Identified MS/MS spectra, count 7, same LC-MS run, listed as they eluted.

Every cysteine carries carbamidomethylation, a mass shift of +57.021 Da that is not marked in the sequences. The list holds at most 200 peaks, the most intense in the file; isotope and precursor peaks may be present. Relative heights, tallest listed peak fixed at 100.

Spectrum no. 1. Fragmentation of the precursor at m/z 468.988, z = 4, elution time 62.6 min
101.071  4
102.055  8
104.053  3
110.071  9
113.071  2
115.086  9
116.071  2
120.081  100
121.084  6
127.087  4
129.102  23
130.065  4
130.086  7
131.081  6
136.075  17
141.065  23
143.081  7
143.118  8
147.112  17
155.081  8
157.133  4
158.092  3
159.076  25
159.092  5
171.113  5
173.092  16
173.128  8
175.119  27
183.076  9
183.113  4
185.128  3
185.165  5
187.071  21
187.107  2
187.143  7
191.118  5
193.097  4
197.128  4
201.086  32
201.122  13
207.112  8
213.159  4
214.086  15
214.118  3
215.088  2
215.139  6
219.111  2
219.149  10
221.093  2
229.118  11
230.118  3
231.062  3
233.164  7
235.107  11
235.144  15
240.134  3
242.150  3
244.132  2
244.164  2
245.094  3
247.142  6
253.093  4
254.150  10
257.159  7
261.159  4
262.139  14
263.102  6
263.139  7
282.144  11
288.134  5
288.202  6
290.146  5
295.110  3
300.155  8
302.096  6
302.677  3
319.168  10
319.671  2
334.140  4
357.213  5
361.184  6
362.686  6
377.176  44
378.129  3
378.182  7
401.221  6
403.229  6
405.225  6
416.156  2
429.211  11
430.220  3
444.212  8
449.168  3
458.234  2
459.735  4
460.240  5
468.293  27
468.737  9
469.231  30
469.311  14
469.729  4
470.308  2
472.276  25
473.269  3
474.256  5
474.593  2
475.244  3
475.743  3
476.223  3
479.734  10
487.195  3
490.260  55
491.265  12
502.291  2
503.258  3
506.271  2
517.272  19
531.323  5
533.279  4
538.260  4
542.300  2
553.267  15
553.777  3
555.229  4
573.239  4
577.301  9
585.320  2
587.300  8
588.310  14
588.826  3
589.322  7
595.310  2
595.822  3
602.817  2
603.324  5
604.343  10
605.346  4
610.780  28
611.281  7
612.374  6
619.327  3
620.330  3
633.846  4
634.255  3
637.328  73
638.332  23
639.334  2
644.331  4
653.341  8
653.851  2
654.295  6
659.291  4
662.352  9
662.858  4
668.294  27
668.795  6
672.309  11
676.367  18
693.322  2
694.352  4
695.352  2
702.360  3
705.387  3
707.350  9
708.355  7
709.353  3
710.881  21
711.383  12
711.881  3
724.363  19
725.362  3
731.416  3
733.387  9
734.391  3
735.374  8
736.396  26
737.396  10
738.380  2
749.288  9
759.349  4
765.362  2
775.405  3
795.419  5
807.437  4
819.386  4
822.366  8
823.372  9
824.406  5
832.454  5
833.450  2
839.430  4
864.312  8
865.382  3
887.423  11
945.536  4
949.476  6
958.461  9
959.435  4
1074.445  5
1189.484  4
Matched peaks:
| m/z | ion |
|---|---|
| 175.119 | y1 |
| 290.146 | y2 |
| 403.229 | y3 |
| 531.323 | y4 |
| 733.387 | y6 |
| 832.454 | y7 |
| 945.536 | y8 |
| 473.269 | y8^2 |
| 585.320 | y10^2 |
| 633.846 | y11^2 |
| 662.352 | y12^2 |
| 710.881 | y13^2 |
| 474.256 | y13^3 |
| 159.076 | b2 |
| 158.092 | y1-NH3 |
| 257.159 | y4-H2O^2 |
| 653.341 | y12-H2O^2 |
| 702.360 | y13-NH3^2 |
| 141.065 | b2-H2O |
| 288.134 | b3-H2O |
| 131.081 | a2 |
| 357.213 | int DKL |
| 476.223 | int PGPSH |
| 104.053 | imm(M) |
| 110.071 | imm(H) |
| 120.081 | imm(F) |
| 121.084 | imm(F) isotope |
| 474.593 | y13^3 isotope |
| 662.858 | y12^2 isotope |
| 711.383 | y13^2 isotope |
| 711.881 | y13^2 2nd isotope |
| 734.391 | y6 isotope |
| 833.450 | y7 isotope |
Match: ASFM[Oxidation]PGPSHLVSDKLDR - confident
Formula: C81H129N23O26S
Share of listed intensity explained: 20%
Precursor neutral mass: 1871.923 Da
Order not shown by the fragments: A1-S2, F3-M4, S8-H9, S12-D13
Likely also present: ADDFAYHDPIDK (3+), giving y1 147.112, b2 187.071, y2 262.139, b3 302.096, b4 449.168, y4 472.276, y5 587.300, y6 724.363, y7 887.423, y8 958.461

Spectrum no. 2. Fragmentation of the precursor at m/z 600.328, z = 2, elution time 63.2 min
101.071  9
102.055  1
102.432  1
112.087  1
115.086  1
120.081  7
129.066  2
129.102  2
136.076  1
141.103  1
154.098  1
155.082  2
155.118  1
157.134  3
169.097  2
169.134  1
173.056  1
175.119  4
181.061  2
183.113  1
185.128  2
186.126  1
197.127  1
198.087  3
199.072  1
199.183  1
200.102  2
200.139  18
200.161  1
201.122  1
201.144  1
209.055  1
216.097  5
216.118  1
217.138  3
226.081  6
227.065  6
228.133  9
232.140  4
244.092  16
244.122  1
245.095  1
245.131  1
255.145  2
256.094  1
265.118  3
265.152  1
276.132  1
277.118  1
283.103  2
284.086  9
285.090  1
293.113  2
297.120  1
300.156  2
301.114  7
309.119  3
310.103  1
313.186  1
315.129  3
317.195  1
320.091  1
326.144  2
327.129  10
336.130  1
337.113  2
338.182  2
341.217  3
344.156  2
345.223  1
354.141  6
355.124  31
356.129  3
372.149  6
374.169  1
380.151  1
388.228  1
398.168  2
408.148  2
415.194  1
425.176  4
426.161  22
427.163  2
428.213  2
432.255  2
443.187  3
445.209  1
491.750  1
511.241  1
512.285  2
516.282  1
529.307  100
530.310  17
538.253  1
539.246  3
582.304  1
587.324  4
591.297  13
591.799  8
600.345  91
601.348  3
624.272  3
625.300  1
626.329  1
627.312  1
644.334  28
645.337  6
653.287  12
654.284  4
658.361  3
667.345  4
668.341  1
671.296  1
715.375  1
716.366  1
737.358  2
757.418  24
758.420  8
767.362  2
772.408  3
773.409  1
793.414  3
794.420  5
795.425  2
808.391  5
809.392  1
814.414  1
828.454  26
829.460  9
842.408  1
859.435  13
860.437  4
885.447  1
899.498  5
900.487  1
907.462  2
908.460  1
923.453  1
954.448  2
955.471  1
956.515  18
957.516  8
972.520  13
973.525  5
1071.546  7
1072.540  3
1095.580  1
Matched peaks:
| m/z | ion |
|---|---|
| 175.119 | y1 |
| 317.195 | y3 |
| 388.228 | y4 |
| 516.282 | y5 |
| 587.324 | y6 |
| 658.361 | y7 |
| 772.408 | y8 |
| 859.435 | y9 |
| 972.520 | y10 |
| 228.133 | b2 |
| 341.217 | b3 |
| 842.408 | y9-NH3 |
| 667.345 | b7-NH3 |
| 794.420 | b8-H2O |
| 200.139 | a2 |
| 101.071 | imm(Q) |
| 112.087 | imm(R-NH3) |
| 201.144 | a2 isotope |
| 773.409 | y8 isotope |
| 795.425 | b8-H2O isotope |
| 860.437 | y9 isotope |
| 973.525 | y10 isotope |
Match: NILSNAAQAAAR - probable
Formula: C49H86N18O17
Share of listed intensity explained: 14%
Precursor neutral mass: 1198.641 Da
Order not shown by the fragments: N1-I2
Likely also present: QDGAALDPSLGR (2+), giving y2 232.140, b2 244.092, b3 301.114, y3 345.223, b4 372.149, y4 432.255, b5 443.187, y5 529.307, y6 644.334, b7 671.296, y7 757.418, y8 828.454, y10 956.515, y11 1071.546

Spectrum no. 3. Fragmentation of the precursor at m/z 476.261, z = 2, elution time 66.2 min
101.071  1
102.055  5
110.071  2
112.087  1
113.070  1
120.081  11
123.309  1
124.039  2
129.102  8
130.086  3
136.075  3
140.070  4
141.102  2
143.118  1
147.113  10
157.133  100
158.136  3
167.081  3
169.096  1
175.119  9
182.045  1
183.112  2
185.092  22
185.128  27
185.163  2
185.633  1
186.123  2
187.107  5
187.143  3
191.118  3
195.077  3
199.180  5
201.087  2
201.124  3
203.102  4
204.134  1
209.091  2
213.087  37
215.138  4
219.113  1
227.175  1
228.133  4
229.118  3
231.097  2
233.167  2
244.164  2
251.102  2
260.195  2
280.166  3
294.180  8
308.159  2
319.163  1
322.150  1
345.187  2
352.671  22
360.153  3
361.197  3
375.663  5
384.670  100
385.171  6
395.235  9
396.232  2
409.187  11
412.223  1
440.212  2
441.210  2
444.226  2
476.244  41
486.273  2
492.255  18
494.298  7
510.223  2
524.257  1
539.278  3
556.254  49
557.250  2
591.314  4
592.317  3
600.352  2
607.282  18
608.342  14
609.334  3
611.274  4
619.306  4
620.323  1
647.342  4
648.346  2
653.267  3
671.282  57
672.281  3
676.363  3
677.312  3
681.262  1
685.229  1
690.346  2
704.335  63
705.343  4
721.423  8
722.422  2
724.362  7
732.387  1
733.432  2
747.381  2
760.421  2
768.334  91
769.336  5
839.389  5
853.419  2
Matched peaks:
| m/z | ion |
|---|---|
| 147.113 | y1 |
| 294.180 | y2 |
| 395.235 | y3 |
| 494.298 | y4 |
| 608.342 | y5 |
| 721.423 | y6 |
| 231.097 | b2 |
| 129.102 | y1-H2O |
| 130.086 | y1-NH3 |
| 591.314 | y5-NH3 |
| 213.087 | b2-H2O |
| 440.212 | b4-H2O |
| 539.278 | b5-H2O |
| 102.055 | a1 |
| 203.102 | a2 |
| 120.081 | imm(F) |
| 592.317 | y5-NH3 isotope |
| 722.422 | y6 isotope |
Match: ETLNVTFK - probable
Formula: C43H70N10O14
Share of listed intensity explained: 15%
Precursor neutral mass: 950.507 Da
Order not shown by the fragments: E1-T2
Likely also present: ALPDFSM[Oxidation]R (2+), giving y1 175.119, b2 185.128, y3 409.187, y4 556.254, y5 671.282, y6 768.334

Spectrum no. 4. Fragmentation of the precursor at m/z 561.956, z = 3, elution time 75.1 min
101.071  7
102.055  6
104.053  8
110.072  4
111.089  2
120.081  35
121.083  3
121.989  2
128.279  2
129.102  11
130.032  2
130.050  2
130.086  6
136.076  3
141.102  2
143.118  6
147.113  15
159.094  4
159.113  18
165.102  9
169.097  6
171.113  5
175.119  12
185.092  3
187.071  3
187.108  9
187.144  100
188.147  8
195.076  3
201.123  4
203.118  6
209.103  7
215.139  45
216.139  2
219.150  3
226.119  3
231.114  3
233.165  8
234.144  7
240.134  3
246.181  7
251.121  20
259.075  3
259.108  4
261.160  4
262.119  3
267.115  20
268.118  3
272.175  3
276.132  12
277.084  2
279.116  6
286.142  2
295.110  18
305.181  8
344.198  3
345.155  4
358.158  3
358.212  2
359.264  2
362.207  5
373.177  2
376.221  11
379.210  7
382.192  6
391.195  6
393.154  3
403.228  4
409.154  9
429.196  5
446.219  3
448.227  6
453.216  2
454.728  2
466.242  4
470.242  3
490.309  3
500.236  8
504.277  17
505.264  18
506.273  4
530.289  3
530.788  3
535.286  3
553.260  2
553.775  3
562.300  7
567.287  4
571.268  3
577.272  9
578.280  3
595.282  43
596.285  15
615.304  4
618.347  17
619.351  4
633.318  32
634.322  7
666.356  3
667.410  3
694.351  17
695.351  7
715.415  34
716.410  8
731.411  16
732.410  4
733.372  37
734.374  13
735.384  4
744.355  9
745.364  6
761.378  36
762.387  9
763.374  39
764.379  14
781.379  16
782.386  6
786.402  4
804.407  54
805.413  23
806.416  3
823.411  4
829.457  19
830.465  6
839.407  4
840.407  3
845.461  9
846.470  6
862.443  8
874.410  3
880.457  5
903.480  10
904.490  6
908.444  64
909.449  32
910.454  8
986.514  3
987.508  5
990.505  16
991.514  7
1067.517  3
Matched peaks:
| m/z | ion |
|---|---|
| 147.113 | y1 |
| 234.144 | y2 |
| 305.181 | y3 |
| 376.221 | y4 |
| 505.264 | y5 |
| 618.347 | y6 |
| 733.372 | y7 |
| 804.407 | y8 |
| 903.480 | y9 |
| 990.505 | y10 |
| 209.103 | b2 |
| 379.210 | b4 |
| 466.242 | b5 |
| 595.282 | b6 |
| 694.351 | b7 |
| 781.379 | b8 |
| 391.195 | b8^2 |
| 880.457 | b9 |
| 129.102 | y1-H2O |
| 130.086 | y1-NH3 |
| 358.212 | y4-H2O |
| 786.402 | y8-H2O |
| 448.227 | b5-H2O |
| 577.272 | b6-H2O |
| 763.374 | b8-H2O |
| 382.192 | b8-H2O^2 |
| 862.443 | b9-H2O |
| 567.287 | a6 |
| 666.356 | a7 |
| 286.142 | int VAD |
| 358.158 | int DIE |
| 429.196 | int ADIE |
| 102.055 | imm(E) |
| 110.072 | imm(H) |
| 578.280 | b6-H2O isotope |
| 596.285 | b6 isotope |
| 619.351 | y6 isotope |
| 695.351 | b7 isotope |
| 734.374 | y7 isotope |
| 764.379 | b8-H2O isotope |
| 782.386 | b8 isotope |
| 805.413 | y8 isotope |
| 806.416 | y8 2nd isotope |
| 904.490 | y9 isotope |
| 991.514 | y10 isotope |
Match: HAGLSEVSVADIEAASK - confident
Formula: C71H118N20O27
Share of listed intensity explained: 37%
Precursor neutral mass: 1682.846 Da
Order not shown by the fragments: H1-A2, G3-L4
Likely also present: M[Oxidation]FNPQMIVK (2+), giving y2 246.181, b2 295.110, y3 359.264, b3 409.154, y4 490.309, y6 715.415, y7 829.457

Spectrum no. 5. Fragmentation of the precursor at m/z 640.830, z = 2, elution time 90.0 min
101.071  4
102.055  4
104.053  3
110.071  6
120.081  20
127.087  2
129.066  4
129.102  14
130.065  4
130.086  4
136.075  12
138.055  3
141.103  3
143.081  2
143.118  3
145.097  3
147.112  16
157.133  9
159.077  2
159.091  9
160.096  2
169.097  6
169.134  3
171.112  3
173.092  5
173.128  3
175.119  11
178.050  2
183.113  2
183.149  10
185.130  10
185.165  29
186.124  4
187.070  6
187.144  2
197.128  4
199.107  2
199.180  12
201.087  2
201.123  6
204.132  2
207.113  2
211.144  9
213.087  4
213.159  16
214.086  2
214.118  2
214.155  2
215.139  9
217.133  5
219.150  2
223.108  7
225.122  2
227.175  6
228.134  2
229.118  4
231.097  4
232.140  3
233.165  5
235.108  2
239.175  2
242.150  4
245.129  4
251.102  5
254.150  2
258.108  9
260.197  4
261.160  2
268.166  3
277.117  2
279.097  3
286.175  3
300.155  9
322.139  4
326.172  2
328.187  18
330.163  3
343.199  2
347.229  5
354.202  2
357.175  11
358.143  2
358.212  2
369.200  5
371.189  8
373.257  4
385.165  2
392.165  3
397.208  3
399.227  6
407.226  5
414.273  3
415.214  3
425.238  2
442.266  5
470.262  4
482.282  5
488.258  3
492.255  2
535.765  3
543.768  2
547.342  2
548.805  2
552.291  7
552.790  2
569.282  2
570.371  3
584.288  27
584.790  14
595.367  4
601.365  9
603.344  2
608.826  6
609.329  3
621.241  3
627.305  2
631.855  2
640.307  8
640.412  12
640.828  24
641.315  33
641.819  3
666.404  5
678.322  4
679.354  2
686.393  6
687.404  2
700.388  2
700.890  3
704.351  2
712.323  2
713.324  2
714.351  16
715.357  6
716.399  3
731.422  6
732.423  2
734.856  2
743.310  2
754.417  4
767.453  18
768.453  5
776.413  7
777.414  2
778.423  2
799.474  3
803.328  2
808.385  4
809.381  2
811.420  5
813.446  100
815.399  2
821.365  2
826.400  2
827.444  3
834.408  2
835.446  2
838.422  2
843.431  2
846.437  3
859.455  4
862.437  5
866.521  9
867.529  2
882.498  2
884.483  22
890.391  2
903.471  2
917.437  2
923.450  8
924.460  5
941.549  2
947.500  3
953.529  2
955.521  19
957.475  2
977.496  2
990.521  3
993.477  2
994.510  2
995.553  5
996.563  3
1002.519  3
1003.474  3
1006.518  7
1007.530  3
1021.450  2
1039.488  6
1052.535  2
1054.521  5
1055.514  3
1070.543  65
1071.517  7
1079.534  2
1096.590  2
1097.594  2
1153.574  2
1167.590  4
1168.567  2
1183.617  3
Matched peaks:
| m/z | ion |
|---|---|
| 147.112 | y1 |
| 260.197 | y2 |
| 347.229 | y3 |
| 547.342 | y5 |
| 776.413 | y7 |
| 923.450 | y8 |
| 535.765 | y9^2 |
| 584.288 | y10^2 |
| 211.144 | b2 |
| 358.212 | b3 |
| 129.102 | y1-H2O |
| 130.086 | y1-NH3 |
| 859.455 | y8-CH4SO |
| 1006.518 | y9-CH4SO |
| 552.291 | y10-CH4SO^2 |
| 183.149 | a2 |
| 640.828 | parent^2 |
| 104.053 | imm(M) |
| 120.081 | imm(F) |
| 552.790 | y10-CH4SO^2 isotope |
| 584.790 | y10^2 isotope |
| 777.414 | y7 isotope |
| 778.423 | y7 2nd isotope |
| 924.460 | y8 isotope |
| 1007.530 | y9-CH4SO isotope |
Match: LPFM[Oxidation]NDSISLK - probable
Formula: C57H93N13O18S
Share of listed intensity explained: 18%
Precursor neutral mass: 1279.645 Da
Order not shown by the fragments: N5-D6, S7-I8

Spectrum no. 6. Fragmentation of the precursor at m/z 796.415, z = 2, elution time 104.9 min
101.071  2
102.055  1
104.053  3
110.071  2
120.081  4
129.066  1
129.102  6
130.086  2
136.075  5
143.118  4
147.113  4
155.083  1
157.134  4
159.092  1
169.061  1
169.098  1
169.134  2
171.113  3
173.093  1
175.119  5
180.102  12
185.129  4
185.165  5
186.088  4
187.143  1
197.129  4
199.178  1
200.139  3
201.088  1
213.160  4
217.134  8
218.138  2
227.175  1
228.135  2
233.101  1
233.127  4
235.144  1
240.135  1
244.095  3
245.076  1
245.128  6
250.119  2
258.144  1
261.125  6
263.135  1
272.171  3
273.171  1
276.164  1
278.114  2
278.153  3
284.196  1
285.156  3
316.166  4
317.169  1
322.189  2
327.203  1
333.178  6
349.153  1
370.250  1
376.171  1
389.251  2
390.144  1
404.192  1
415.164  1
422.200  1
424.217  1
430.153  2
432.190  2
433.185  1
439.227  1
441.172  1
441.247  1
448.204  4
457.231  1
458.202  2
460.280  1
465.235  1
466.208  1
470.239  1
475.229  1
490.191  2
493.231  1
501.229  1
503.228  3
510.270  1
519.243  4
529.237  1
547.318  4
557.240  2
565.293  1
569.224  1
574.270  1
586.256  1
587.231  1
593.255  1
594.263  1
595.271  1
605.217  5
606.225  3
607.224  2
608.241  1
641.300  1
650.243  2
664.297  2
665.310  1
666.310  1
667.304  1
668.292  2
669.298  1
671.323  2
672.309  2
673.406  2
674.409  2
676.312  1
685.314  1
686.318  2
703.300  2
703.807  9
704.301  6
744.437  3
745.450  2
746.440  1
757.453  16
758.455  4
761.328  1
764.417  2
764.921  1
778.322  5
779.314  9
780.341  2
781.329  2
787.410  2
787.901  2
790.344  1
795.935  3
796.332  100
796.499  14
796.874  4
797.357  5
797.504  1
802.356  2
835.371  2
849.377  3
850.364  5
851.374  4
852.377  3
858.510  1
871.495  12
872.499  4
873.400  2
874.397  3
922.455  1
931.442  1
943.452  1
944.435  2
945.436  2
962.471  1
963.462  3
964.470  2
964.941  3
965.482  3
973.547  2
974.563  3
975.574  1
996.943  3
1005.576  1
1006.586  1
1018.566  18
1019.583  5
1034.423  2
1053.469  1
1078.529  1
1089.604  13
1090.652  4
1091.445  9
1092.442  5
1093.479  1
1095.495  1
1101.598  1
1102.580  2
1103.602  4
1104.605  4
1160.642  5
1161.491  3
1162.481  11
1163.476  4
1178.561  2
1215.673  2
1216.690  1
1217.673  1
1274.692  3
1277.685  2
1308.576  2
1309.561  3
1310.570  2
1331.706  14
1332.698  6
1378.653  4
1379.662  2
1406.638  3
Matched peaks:
| m/z | ion |
|---|---|
| 175.119 | y1 |
| 276.164 | y2 |
| 389.251 | y3 |
| 547.318 | y5 |
| 757.453 | y7 |
| 871.495 | y8 |
| 1018.566 | y9 |
| 1089.604 | y10 |
| 1160.642 | y11 |
| 1274.692 | y12 |
| 1331.706 | y13 |
| 261.125 | b2 |
| 432.190 | b4 |
| 503.228 | b5 |
| 574.270 | b6 |
| 835.371 | b8 |
| 197.129 | b2-CH4SO |
| 415.164 | b4-NH3 |
| 439.227 | b5-CH4SO |
| 510.270 | b6-CH4SO |
| 557.240 | b6-NH3 |
| 475.229 | a5 |
| 764.417 | parent-CH4SO^2 |
| 787.410 | parent-H2O^2 |
| 787.901 | parent-NH3^2 |
| 390.144 | int M[Oxidation]GNA |
| 404.192 | int NAAF |
| 104.053 | imm(M) |
| 120.081 | imm(F) |
| 758.455 | y7 isotope |
| 764.921 | parent-CH4SO^2 isotope |
| 872.499 | y8 isotope |
Match: LM[Oxidation]GNAAFNPISALTR - confident
Formula: C69H114N20O21S
Share of listed intensity explained: 21%
Precursor neutral mass: 1590.815 Da
Order not shown by the fragments: L1-M2, P9-I10, S11-A12

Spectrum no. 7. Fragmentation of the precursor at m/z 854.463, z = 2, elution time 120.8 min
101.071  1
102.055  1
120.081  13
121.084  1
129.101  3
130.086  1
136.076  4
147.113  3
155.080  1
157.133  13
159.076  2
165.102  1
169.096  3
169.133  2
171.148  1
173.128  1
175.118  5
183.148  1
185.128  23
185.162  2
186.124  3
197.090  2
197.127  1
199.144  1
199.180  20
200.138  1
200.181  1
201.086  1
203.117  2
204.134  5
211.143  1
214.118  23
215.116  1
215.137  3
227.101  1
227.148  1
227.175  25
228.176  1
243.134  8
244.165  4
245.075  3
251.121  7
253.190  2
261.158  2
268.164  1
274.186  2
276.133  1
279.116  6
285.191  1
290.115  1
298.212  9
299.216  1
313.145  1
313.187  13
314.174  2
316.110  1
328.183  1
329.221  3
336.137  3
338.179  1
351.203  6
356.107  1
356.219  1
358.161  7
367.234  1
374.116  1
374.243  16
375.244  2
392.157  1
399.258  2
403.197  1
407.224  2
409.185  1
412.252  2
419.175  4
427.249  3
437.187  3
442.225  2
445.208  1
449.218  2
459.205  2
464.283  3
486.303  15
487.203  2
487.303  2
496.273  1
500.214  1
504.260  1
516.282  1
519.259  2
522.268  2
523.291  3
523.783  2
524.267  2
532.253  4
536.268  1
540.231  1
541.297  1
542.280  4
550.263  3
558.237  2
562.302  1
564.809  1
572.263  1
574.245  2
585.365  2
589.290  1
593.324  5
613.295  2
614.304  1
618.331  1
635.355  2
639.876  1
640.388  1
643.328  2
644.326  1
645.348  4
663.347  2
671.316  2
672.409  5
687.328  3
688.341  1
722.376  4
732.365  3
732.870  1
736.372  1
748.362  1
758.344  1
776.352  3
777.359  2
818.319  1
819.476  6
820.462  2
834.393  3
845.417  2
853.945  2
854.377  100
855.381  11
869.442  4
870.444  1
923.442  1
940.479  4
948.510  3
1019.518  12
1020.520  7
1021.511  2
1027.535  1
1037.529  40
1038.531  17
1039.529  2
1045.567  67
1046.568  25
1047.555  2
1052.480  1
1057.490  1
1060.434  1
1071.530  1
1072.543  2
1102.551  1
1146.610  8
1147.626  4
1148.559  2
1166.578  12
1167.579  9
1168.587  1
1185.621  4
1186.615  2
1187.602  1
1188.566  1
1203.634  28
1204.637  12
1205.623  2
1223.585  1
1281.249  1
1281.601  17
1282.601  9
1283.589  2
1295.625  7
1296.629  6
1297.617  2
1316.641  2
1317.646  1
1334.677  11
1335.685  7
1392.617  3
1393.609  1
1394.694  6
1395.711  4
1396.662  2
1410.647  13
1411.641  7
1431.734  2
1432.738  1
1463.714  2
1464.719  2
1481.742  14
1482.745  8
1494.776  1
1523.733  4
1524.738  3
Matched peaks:
| m/z | ion |
|---|---|
| 175.118 | y1 |
| 486.303 | y4 |
| 585.365 | y5 |
| 672.409 | y6 |
| 819.476 | y7 |
| 948.510 | y8 |
| 1045.567 | y9 |
| 523.291 | y9^2 |
| 1146.610 | y10 |
| 1203.634 | y11 |
| 1334.677 | y12 |
| 1481.742 | y13 |
| 227.175 | b2 |
| 374.243 | b3 |
| 562.302 | b5 |
| 663.347 | b6 |
| 564.809 | y10-H2O^2 |
| 1185.621 | y11-H2O |
| 1463.714 | y13-H2O |
| 732.365 | y13-H2O^2 |
| 645.348 | b6-H2O |
| 199.180 | a2 |
| 635.355 | a6 |
| 159.076 | int GT |
| 169.133 | int VP-CO |
| 197.127 | int VP |
| 215.137 | int TL |
| 227.101 | int PE |
| 251.121 | int FM-CO |
| 261.158 | int IF |
| 279.116 | int FM |
| 290.115 | int MGT |
| 336.137 | int FMG |
| 437.187 | int FMGT |
| 449.218 | int IFMG |
| 102.055 | imm(E) |
| 120.081 | imm(F) |
| 121.084 | imm(F) isotope |
| 228.176 | b2 isotope |
| 375.244 | b3 isotope |
| 487.303 | y4 isotope |
| 732.870 | y13-H2O^2 isotope |
| 1046.568 | y9 isotope |
| 1186.615 | y11-H2O isotope |
| 1204.637 | y11 isotope |
| 1335.685 | y12 isotope |
| 1464.719 | y13-H2O isotope |
| 1482.745 | y13 isotope |
Match: IIFMGTPEFSVPTLR - confident
Formula: C80H126N18O21S
Share of listed intensity explained: 37%
Precursor neutral mass: 1706.911 Da
Order not shown by the fragments: P12-L14
Likely also present: VNVVEFPWSELYPK (2+), giving y1 147.113, b2 214.118, y2 244.165, b3 313.187, b4 412.252, b5 541.297, y8 1019.518, y9 1166.578, y10 1295.625, y11 1394.694

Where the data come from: FASP (pure cultures, matrix 1) or S-Trap (matrices 2, 3) lysis and tryptic digestion, C18 desalting; peptides mixed at defined ratios; 1 µg on 75 cm C18 nanoLC, 140 min gradient, Orbitrap Exploris 480 DDA top15. Proteolytic enzyme: trypsin. Acquisition: HCD on Orbitrap Exploris 480.